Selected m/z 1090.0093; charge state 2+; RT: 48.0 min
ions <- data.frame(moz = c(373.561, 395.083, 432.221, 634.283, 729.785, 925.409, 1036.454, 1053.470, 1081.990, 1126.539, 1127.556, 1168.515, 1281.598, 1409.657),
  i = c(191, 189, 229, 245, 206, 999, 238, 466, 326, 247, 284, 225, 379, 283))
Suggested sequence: IFGDLSHQLDQPGHSDEQR
P(correct): 0.90
Monoisotopic mass: 2178.0090 Da; Intensity explained: 73%; Cleavages seen: 7 of 18; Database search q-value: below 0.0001; Precursor neutral mass: 2178.004 Da; Stretches of unproven order: I1-H7, P12-H14, S15-D16, E17-R19
Marked peaks:
y(3): 432.22
y(5): 634.28
y(8): 925.41
y(9)-NH3: 1036.45
y(9): 1053.47
b(10): 1126.54
y(10): 1168.52
y(11): 1281.60
y(12): 1409.66

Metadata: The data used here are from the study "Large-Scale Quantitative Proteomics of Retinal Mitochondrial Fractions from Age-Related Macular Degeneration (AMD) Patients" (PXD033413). The sample is from Homo sapiens. Sample details: material: retinal pigment epithelium, organelle-enriched fraction; clinical group: no AMD (Minnesota Grading System stage 1). Peptides were produced with trypsin as the protease. These spectra were measured on Orbitrap Fusion Lumos.